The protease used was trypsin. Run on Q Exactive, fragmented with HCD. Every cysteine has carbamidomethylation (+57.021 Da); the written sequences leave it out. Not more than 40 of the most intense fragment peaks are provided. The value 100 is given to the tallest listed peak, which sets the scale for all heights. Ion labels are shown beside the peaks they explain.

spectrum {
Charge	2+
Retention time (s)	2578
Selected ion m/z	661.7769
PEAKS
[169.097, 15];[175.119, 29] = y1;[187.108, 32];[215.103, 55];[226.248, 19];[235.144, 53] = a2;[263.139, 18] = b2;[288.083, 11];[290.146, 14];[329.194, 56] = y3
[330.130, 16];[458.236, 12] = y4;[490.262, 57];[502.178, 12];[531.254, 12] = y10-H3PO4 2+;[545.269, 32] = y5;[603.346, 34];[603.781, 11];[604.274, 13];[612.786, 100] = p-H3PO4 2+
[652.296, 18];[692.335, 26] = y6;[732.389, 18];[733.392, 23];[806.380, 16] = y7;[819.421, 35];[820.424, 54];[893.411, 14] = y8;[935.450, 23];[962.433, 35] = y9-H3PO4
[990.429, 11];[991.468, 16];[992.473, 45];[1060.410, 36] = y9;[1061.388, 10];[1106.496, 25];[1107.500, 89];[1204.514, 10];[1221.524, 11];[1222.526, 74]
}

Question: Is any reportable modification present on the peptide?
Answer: Yes (phosphorylation on S3).

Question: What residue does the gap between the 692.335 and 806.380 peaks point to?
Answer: The two peaks differ by 114.045; this matches asparagine (N), residue mass 114.043.

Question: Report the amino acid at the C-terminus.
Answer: That is arginine (R).

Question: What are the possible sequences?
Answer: YVS(ph)SNFSEPGR (98%)
Probably mixed in: VDDGDSEISLDR (2+), giving 215.103 = b2, 290.146 = y2, 330.130 = b3, 490.262 = y4, 502.178 = b5, 603.346 = y5, 732.389 = y6, 819.421 = y7, 991.468 = y9, 1106.496 = y10, 1221.524 = y11